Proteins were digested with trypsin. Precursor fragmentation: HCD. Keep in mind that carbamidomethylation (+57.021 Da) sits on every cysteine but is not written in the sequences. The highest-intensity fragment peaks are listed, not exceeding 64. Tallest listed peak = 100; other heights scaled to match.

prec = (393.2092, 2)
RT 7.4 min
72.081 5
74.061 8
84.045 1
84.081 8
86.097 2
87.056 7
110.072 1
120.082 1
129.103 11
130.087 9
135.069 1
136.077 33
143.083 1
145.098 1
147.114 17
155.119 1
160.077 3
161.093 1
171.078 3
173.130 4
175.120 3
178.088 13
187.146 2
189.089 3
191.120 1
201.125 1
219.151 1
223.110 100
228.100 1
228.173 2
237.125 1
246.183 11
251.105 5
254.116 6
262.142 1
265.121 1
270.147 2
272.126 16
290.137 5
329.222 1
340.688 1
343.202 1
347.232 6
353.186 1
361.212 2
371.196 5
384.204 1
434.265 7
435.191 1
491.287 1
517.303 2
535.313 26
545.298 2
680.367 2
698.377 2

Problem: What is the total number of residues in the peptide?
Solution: 7 amino acid residues.

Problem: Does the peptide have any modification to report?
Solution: No modification to report.

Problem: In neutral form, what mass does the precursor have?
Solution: It comes to 784.404 Da, via (m/z − 1.00728) × 2.

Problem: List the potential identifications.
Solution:
- SYTSTVK 99%

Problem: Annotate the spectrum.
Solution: 72.081 -> imm(V) | 74.061 -> imm(T) | 84.081 -> imm(K-NH3) | 129.103 -> y1-H2O | 130.087 -> y1-NH3 | 136.077 -> imm(Y) | 147.114 -> y1 | 161.093 -> internal TS-CO | 171.078 -> internal TS-H2O | 173.130 -> internal TV-CO | 189.089 -> internal TS | 201.125 -> internal TV | 223.110 -> a2 | 228.173 -> y2-H2O | 237.125 -> internal YT-CO | 246.183 -> y2 | 251.105 -> b2 | 265.121 -> internal YT | 272.126 -> internal TST-H2O | 290.137 -> internal TST | 329.222 -> y3-H2O | 340.688 -> y6-H2O++ | 347.232 -> y3 | 384.204 -> p-H2O++ | 434.265 -> y4 | 517.303 -> y5-H2O | 535.313 -> y5 | 680.367 -> y6-H2O | 698.377 -> y6

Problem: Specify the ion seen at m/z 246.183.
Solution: The ion y2 gives the peak at m/z 246.183; it corresponds to the last 2 residues (VK), charge 1+.

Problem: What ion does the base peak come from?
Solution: m/z 223.110 is a2: the first 2 residues (SY), charge 1+, minus CO.

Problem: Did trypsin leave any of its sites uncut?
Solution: The peptide contains none.

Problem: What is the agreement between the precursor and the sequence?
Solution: Calc. m/z 393.2056, error +9.1 ppm.